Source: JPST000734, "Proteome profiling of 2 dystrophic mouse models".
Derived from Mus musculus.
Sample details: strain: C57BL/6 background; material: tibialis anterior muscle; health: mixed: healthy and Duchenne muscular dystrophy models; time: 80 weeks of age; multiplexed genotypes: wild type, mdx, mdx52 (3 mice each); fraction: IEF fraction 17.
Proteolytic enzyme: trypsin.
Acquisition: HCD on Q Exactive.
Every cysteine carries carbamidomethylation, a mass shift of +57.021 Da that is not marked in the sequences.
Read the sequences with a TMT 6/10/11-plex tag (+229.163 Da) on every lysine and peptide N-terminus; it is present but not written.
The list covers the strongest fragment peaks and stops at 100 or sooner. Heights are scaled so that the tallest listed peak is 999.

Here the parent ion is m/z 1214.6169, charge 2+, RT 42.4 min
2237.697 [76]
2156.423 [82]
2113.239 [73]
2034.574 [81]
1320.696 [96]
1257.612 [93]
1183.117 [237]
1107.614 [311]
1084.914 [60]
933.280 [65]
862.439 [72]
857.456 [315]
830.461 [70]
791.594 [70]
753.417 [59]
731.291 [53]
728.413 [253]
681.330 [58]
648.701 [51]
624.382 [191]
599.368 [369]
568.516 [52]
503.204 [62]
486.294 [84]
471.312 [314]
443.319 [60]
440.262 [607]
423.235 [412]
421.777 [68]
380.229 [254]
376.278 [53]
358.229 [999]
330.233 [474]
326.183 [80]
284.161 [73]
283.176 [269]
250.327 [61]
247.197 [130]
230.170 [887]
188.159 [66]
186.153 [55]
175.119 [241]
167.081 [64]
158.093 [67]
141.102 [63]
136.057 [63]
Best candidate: QLQEETSPDGIM[Oxidation]TEALPPAR, probability 0.99
PTMs: oxidation on M12
Theoretical neutral mass: 2427.2154 Da
Mass error: +1.6 ppm
Cleavages seen: 9 of 19
Protein: NADH dehydrogenase [ubiquinone] 1 beta subcomplex subunit 9 (Ndufb9, Q9CQJ8)
Residues: 139-158
Species: Mus musculus
Measured neutral mass: 2427.219 Da
Annotated peaks: b1 at 358.23; intact tag at 230.17; y4 at 440.26; a1 at 330.23; y4-NH3 at 423.24; b3 at 599.37; b5 at 857.46; b2 at 471.31; y11-CH4SO at 1107.61; b4 at 728.41; y1 at 175.12; y6 at 624.38; b9 at 1257.61; y3-NH3 at 326.18; y1-NH3 at 158.09; a2 at 443.32